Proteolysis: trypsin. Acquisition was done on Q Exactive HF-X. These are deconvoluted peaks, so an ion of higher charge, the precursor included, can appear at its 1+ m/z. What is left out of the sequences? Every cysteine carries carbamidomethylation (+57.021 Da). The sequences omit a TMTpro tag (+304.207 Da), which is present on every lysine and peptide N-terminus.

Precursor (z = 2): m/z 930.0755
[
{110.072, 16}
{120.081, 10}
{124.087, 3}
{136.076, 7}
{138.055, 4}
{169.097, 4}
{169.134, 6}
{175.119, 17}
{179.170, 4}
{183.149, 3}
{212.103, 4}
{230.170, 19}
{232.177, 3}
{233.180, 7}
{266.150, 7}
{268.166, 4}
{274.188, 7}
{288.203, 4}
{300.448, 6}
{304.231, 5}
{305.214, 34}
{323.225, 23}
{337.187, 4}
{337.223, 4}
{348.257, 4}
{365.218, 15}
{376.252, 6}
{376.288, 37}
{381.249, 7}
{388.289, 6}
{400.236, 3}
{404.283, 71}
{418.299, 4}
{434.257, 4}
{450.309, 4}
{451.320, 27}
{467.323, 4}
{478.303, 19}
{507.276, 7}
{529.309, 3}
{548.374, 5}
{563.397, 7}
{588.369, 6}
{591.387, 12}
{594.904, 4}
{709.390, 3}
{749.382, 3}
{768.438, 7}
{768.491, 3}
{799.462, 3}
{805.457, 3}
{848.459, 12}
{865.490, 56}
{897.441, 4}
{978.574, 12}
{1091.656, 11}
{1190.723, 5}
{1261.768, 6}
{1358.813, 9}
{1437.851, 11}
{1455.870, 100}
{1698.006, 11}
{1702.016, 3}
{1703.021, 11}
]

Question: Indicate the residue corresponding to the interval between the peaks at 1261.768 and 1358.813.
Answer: Observed 97.045, residue mass 97.053, matched to proline (P).

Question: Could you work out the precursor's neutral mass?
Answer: (m/z − 1.00728) × 2 = 1858.136 Da.

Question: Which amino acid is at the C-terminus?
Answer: Arginine, written R.

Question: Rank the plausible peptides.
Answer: VPPAVIIPPAAPLSGR [very strong]

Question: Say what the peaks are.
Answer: 175.119: y1, 529.309: y5, 768.438: y8, 865.490: y9, 978.574: y10, 1091.656: y11, 1190.723: y12, 1261.768: y13, 1358.813: y14, 1455.870: y15, 404.283: b1, 768.491: b5, 848.459: y9-17, 1437.851: y15-18, 376.288: a1, 169.097: internal PA, 266.150: internal PPA, 268.166: internal PAV, 337.187: internal PPAA, 365.218: internal PPAV, 381.249: internal PAVI, 478.303: internal PPAVI, 591.387: internal PPAVII, 305.214: intact tag